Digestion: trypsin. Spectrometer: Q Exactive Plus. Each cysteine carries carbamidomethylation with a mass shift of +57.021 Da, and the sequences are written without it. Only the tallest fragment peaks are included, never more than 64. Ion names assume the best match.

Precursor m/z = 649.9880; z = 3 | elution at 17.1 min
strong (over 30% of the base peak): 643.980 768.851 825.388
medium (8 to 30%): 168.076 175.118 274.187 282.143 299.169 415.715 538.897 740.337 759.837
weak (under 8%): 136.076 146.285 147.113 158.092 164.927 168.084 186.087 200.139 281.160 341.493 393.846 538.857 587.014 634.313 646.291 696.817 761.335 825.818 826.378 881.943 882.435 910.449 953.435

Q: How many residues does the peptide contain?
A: 18 residues long.

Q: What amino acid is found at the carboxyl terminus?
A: Arginine, written R.

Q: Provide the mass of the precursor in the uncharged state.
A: The value is 1946.942 Da, the product of (m/z − 1.00728) and 3.

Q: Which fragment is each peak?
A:
158.092: a2
168.076: b2-18
175.118: y1
186.087: b2
281.160: b3-18
282.143: b3-17
299.169: b3
415.715: y6^2+
643.980: parent-18^3+
646.291: y11^2+
696.817: y12^2+
740.337: y13^2+
759.837: y14-18^2+
768.851: y14^2+
825.388: y15^2+
881.943: y16^2+
910.449: y17^2+

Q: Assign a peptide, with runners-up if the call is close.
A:
#1 QGLIGSTTTGSDRNQQER [confident, 99%]

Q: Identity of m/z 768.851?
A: At m/z 768.851 the ion is y14^2+, which denotes the last 14 residues (GSTTTGSDRNQQER), charge 2+.

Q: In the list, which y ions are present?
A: y1, y6, y11, y12, y13, y14, y15, y16 and y17.

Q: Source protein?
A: Vesicle transport v-SNARE N-terminal domain-containing protein (PTTT1_LOCUS16438, A0A8J9S445), residues 86 to 103.